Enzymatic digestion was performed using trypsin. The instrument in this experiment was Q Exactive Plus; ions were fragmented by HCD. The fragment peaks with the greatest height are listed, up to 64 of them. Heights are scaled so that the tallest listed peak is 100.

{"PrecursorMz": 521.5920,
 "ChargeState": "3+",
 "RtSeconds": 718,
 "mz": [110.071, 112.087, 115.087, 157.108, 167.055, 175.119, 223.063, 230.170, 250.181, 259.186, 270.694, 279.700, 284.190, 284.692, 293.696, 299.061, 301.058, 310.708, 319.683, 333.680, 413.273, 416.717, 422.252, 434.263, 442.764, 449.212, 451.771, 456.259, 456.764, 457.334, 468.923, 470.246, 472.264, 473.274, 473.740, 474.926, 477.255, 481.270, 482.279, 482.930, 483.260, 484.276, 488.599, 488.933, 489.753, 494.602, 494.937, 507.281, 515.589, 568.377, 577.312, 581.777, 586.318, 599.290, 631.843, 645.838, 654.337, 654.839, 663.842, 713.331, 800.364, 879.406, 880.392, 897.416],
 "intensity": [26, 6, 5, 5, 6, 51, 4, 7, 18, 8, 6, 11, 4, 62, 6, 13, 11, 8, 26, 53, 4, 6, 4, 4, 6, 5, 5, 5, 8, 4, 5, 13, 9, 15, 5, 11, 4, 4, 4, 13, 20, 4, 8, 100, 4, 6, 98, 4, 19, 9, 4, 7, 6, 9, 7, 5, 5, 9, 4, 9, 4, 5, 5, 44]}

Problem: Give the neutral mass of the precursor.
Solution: 1561.754 Da, the result of (m/z minus 1.00728) times 3.

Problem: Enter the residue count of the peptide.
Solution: It contains 11 residues.

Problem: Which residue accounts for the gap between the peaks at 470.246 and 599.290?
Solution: The match is glutamate (E): gap 129.044, residue mass 129.043.

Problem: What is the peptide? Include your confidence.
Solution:
1) (tmt)-LRS(ph)PSNESAHR, very high

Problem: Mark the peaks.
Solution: prec-H3PO4³⁺ = 488.933, b3-H3PO4²⁺ = 284.692, b3²⁺ = 333.680, y1 = 175.119, y8 = 897.416, immonium H = 110.071, prec-H2O³⁺ = 515.589, b2²⁺ = 250.181, y4 = 470.246, y6 = 713.331, b3-H3PO4 = 568.377, y5 = 599.290, whole tag = 230.170, b8-H2O²⁺ = 581.777, b5-H2O²⁺ = 416.717, immonium R-NH3 = 112.087, b6-H2O²⁺ = 473.740, y8-H2O = 879.406, y8-NH3 = 880.392, y8²⁺ = 449.212, y1-H2O = 157.108, b10-H3PO4²⁺ = 645.838, y7 = 800.364, b9-H3PO4²⁺ = 577.312

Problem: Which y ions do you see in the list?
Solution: y1, y4, y5, y6, y7 and y8.

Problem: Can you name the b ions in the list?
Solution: b2 and b3.

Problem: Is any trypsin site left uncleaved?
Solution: 1 missed: after R2.